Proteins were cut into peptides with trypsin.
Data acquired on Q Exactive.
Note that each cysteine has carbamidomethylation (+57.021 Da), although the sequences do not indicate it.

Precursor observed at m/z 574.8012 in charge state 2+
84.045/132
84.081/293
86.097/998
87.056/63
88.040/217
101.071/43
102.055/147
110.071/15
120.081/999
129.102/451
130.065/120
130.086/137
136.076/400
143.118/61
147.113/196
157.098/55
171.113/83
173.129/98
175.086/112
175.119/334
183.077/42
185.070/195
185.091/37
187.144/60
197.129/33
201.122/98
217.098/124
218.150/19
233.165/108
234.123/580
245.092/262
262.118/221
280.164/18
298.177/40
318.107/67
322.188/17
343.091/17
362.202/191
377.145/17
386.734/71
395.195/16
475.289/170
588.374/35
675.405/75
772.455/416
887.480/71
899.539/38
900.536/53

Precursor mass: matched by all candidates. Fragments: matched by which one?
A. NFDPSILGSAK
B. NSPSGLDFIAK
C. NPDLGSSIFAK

A
In terms of matched b and y ions, the counts are 11 for A, 2 for B and 2 for C.

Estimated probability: 0.99
Annotation:
84.081 Imm-K-NH3
86.097 Imm-L/I
87.056 a1+
88.040 Imm-D
120.081 Imm-F
129.102 y1-H2O+
130.086 y1-NH3+
143.118 int LG-CO
147.113 y1+
157.098 int PS-CO
171.113 int LG
185.091 int PS
201.122 y2-NH3+
218.150 y2+
234.123 a2+
245.092 b2-NH3+
262.118 b2+
280.164 int PSI-H2O
298.177 int PSI
362.202 y4+
377.145 b3+
386.734 y8++
475.289 y5+
588.374 y6+
675.405 y7+
772.455 y8+
887.480 y9+